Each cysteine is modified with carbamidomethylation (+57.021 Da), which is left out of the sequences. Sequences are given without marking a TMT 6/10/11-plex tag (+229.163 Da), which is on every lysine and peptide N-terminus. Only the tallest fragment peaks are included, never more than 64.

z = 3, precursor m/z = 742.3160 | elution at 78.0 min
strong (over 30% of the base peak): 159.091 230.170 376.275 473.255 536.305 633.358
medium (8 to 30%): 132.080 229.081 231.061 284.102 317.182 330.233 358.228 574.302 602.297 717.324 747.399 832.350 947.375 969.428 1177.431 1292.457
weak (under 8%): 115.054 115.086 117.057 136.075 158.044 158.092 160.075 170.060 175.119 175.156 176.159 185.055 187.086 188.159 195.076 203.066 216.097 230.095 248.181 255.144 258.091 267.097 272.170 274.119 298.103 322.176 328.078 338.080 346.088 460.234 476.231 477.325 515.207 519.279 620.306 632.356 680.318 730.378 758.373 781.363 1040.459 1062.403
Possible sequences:
1. QDEN(deam)DDDDDWNPCK (confidence 0.99)
Mass error: -0.3 ppm; Share of listed intensity explained: 75%; Bonds covered: 13 of 13; Protein: Importin subunit beta-1 (KPNB1, Q14974)
Labelled peaks:
| m/z | ion |
|---|---|
| 159.091 | Imm-W |
| 633.358 | y3 |
| 536.305 | y2 |
| 376.275 | y1 |
| 230.170 | whole tag |
| 473.255 | b2 |
| 1292.457 | b9 |
| 717.324 | b4 |
| 602.297 | b3 |
| 832.350 | b5 |
| 358.228 | b1 |
| 317.182 | y3^2+ |
| 947.375 | b6 |
| 231.061 | int N(deam)D |
| 747.399 | y4 |
| 330.233 | a1 |
| 574.302 | a3 |
| 1177.431 | b8 |
| 1062.403 | b7 |
| 346.088 | int N(deam)DD |
| 230.095 | int PC-28 |
| 203.066 | int N(deam)D-28 |
| 519.279 | y2-17 |
| 730.378 | y4-17 |
| 258.091 | int PC |

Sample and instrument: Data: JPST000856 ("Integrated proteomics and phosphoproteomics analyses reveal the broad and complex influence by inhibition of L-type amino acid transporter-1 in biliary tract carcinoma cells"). Species sampled: Homo sapiens. Experimental condition: strain: KKU-213; material: biliary tract cancer cells; extract: whole proteome. Digest: trypsin. Acquisition was done on Q Exactive.